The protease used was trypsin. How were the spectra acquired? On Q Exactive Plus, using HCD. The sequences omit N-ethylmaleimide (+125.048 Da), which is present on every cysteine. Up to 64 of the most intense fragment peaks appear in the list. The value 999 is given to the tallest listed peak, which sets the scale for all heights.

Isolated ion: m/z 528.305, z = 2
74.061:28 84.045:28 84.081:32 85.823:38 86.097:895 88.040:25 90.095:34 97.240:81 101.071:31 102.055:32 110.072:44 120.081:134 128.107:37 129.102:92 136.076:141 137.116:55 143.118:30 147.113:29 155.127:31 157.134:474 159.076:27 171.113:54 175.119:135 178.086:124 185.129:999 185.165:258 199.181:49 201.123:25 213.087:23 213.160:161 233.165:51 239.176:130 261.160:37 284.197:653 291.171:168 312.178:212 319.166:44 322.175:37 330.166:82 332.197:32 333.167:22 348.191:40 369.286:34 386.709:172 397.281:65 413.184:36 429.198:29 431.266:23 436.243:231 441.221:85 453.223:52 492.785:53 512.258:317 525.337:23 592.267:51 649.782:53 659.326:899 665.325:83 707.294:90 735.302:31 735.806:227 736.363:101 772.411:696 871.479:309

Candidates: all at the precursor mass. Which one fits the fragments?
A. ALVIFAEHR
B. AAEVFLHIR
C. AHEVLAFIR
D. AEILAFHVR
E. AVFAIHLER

Option A.

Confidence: high
Matched peaks: 175.119 = y1 +R, 312.178 = y2 +H, 441.221 = y3 +E, 512.258 = y4 +A, 659.326 = y5 +F, 330.166 = y5 2+, 772.411 = y6 +I, 386.709 = y6 2+, 871.479 = y7 +V, 436.243 = y7 2+, 492.785 = y8 2+ +L, 185.129 = b2 +AL, 284.197 = b3 +V, 397.281 = b4 +I, 157.134 = a2, 369.286 = a4, 185.165 = int. LV-CO, 213.160 = int. LV, 233.165 = int. IF-CO, 261.160 = int. IF, 332.197 = int. IFA, 431.266 = int. VIFA, 84.045 = Imm-E-H2O, 86.097 = Imm-L/I, 102.055 = Imm-E, 110.072 = Imm-H, 120.081 = Imm-F